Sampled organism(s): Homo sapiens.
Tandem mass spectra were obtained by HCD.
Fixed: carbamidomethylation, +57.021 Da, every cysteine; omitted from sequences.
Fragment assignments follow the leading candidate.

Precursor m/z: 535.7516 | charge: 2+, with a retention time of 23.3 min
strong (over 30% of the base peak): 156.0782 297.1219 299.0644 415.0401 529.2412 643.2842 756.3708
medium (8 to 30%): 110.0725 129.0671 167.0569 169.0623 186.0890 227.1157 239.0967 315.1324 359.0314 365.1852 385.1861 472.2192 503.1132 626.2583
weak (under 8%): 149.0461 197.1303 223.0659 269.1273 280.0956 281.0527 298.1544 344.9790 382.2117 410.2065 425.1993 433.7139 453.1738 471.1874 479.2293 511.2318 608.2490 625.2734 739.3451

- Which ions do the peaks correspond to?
  156.08 = y1+ | 227.12 = y2+ | 298.15 = y3+ | 385.19 = y4+ | 472.22 = y5+ | 529.24 = y6+ | 643.28 = y7+ | 756.37 = y8+ | 315.13 = b3+ | 511.23 = y6-H2O+ | 625.27 = y7-H2O+ | 626.26 = y7-NH3+ | 739.35 = y8-NH3+ | 433.71 = y9-H2O++ | 169.06 = b2-H2O+ | 297.12 = b3-H2O+ | 410.21 = b4-H2O+ | 186.09 = internal GQ | 110.07 = imm. H

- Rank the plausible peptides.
  EGQLNGSSAAH
Certainty: 99%

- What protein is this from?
  Protein FAM118B (FAM118B, Q9BPY3), residues 333 to 343.

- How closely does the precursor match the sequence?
  The theoretical m/z is 535.7467, which gives an error of +9.1 ppm.